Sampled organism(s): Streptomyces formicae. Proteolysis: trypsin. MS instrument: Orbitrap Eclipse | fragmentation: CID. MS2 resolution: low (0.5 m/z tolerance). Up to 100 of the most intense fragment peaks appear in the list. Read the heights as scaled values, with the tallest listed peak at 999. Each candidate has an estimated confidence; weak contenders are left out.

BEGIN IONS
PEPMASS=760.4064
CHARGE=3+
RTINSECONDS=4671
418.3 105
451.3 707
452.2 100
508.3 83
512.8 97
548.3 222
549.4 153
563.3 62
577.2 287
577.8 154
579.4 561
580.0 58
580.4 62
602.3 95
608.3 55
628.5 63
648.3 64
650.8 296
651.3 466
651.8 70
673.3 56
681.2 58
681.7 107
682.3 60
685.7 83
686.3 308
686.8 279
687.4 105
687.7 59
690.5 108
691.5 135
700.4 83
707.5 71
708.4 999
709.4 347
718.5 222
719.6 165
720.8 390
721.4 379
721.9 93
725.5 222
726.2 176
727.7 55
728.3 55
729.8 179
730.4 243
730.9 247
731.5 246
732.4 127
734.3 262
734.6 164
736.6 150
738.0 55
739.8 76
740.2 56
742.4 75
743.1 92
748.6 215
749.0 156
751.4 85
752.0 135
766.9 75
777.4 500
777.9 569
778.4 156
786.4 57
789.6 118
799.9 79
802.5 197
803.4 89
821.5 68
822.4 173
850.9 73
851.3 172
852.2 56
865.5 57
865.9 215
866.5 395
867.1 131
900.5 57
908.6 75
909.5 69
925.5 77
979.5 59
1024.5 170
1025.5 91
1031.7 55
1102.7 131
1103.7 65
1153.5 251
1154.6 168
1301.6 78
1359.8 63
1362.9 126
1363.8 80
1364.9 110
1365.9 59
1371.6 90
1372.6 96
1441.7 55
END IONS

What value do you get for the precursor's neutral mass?
The calculation (m/z − 1.00728) × 3 returns 2278.197 Da.

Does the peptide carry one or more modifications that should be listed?
Yes, report a TMTpro tag on the N-terminus and a TMTpro tag on K14.

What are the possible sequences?
[TMTpro]-VDYENVEFASIEQK[TMTpro]
Conf.: firm, 99%
Also possible: none found

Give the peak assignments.
451.3 y1, 579.4 y2, 708.4 y3, 821.5 y4, 908.6 y5, 979.5 y6, 628.5 y8++, 682.3 b3, 925.5 b5, 1024.5 b6, 1153.5 b7, 577.2 b7++, 651.3 b8++, 1371.6 b9, 686.3 b9++, 729.8 b10++, 786.4 b11++, 850.9 b12++, 690.5 y3-H2O, 691.5 y3-NH3, 1441.7 b10-NH3, 720.8 b10-H2O++, 777.4 b11-H2O++, 452.2 y1 13C, 709.4 y3 13C, 1025.5 b6 13C, 1154.6 b7 13C, 1372.6 b9 13C